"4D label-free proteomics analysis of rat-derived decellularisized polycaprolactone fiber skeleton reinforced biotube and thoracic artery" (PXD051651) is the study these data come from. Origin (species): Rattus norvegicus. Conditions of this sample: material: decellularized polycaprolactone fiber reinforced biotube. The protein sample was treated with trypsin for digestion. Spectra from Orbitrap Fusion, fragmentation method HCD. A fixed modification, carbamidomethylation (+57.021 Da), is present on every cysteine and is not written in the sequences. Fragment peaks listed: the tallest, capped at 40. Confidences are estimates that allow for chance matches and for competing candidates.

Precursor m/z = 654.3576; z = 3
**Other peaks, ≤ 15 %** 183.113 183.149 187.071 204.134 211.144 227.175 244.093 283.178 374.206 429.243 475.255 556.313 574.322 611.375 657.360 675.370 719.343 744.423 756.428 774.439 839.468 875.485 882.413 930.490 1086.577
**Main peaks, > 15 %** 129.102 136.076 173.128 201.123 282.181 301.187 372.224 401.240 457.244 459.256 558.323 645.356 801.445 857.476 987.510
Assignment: VTVTPIYTVGEGVSVSAPGK
Assignment confidence: firm, 99%
Modifications: none; Molecular formula: C88H145N21O29; Monoisotopic mass: 1960.0517 Da; Precursor mass error: -0.4 ppm; Backbone bonds with an ion: 15 of 19; Observed mass: 1960.051 Da; Residues whose order the peaks leave open: V1-T2, V3-T4, P5-I6, G19-K20
Peak annotations:
129.102 → y1-H2O
136.076 → Y immonium
173.128 → a2
183.113 → b2-H2O
183.149 → internal PI-CO
187.071 → internal GE
201.123 → b2
204.134 → y2
211.144 → internal PI
244.093 → internal GEG
282.181 → b3-H2O
283.178 → y3-H2O
301.187 → y3
372.224 → y4
374.206 → internal PIY
401.240 → b4
459.256 → y5
475.255 → internal TPIY
558.323 → y6
574.322 → internal PIYTV
611.375 → b6
645.356 → y7
744.423 → y8
756.428 → b7-H2O
774.439 → b7
801.445 → y9
857.476 → b8-H2O
875.485 → b8
930.490 → y10
987.510 → y11
1086.577 → y12